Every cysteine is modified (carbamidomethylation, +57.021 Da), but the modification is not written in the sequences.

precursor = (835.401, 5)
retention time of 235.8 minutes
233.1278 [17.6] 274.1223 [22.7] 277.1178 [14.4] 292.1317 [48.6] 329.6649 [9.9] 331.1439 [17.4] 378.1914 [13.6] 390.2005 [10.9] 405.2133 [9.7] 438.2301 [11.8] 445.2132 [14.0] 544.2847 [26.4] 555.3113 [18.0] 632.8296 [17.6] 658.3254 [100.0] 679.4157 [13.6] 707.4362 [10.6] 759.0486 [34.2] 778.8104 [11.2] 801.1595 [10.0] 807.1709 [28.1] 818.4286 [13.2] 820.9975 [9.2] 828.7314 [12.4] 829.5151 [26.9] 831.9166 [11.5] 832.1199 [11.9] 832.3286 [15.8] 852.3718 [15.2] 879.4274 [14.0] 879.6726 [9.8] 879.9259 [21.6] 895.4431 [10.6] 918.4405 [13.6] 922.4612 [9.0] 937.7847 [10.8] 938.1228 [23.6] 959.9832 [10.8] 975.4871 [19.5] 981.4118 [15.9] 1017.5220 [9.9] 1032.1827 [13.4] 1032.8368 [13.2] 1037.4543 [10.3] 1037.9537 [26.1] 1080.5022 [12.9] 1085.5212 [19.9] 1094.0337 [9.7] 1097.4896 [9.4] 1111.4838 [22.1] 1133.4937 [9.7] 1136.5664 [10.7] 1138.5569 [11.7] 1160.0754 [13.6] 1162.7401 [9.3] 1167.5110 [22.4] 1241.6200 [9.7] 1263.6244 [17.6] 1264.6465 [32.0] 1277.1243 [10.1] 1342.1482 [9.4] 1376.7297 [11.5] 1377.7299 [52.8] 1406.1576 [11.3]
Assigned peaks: 438.2301 = y3 +YQK, 922.4612 = y7, 1017.5220 = y16²⁺, 1160.0754 = y19²⁺ +GLD, 1241.6200 = y20²⁺ +Y, 1277.1243 = y21²⁺ +A, 1406.1576 = y23²⁺ +EE, 937.7847 = y23³⁺, 975.4871 = y24³⁺ +I, 1032.1827 = y26³⁺ +GL, 1085.5212 = y27³⁺ +C, 445.2132 = b5, 544.2847 = b6 +V, 658.3254 = b7 +N, 329.6649 = b7²⁺, 378.1914 = b8²⁺ +P, 918.4405 = b9 +Y, 331.1439 = internal CGL, 390.2005 = internal IEF, 405.2133 = internal IYQ, 938.1228 = y23³⁺+i
Top candidate: RSGSGVNPYCGLIEEAYGLDKIEFLQSHENQEIYQK picked at isotope +1
Confidence: 90%
Modified residues: only the fixed ones
Chemical formula: C183H279N49O61S
Theoretical neutral mass: 4170.9957 Da
Share of listed intensity explained: 34%
Backbone bonds with an ion: 14 of 35
Protein's organism: Homo sapiens
Precursor neutral mass: 4171.969 Da (M+1 peak)
Residues whose order the peaks leave open: R1-G5, G11-L12, G18-D20, K21-E29, N30-I33, Y34-K36

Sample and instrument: The sample was sourced from Homo sapiens. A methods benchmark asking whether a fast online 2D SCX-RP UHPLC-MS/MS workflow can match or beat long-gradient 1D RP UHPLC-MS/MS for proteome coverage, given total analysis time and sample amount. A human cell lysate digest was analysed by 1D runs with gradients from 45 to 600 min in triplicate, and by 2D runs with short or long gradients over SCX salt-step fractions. Sample conditions: material: cell lysate tryptic digest; method: 1D RP UHPLC-MS/MS, 360 min gradient. Proteolysis was carried out with trypsin. Fragmented using HCD.